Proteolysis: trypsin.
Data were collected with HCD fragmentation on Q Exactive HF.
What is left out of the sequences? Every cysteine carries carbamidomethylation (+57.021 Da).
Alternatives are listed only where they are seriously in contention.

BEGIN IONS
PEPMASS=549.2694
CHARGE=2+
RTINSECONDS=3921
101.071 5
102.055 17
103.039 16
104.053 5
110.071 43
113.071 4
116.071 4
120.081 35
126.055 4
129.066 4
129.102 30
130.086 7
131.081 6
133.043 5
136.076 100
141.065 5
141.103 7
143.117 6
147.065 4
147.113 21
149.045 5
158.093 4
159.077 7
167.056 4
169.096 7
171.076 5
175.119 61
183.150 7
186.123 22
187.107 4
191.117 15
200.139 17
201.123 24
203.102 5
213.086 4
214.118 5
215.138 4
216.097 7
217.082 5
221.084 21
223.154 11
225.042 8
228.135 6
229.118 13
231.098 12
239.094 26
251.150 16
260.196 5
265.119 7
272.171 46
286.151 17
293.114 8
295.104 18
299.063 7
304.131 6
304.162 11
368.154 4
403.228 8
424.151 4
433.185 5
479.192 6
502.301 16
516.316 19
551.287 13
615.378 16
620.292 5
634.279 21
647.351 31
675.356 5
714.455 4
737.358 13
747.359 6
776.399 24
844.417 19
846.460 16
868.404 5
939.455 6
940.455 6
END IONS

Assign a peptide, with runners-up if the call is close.
GTYEMIVER
Confidence: firm, 99%

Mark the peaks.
{"y1": 175.119, "y2": 304.162, "y3": 403.228, "y4": 516.316, "y5": 647.351, "y6": 776.399, "y7": 939.455, "b2": 159.077, "y1-17": 158.093, "y2-18": 286.151, "b2-18": 141.065, "b3-18": 304.131, "a2": 131.081, "int(YEM)": 424.151, "imm E": 102.055, "imm M": 104.053, "imm Y": 136.076, "y7 iso1": 940.455}

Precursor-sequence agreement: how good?
The theoretical m/z is 549.2684, which gives an error of +1.8 ppm.

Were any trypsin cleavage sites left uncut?
No missed cleavages.

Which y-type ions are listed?
y1, y2, y3, y4, y5, y6 and y7.

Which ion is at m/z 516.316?
m/z 516.316 is y4: the last 4 residues (IVER), charge 1+.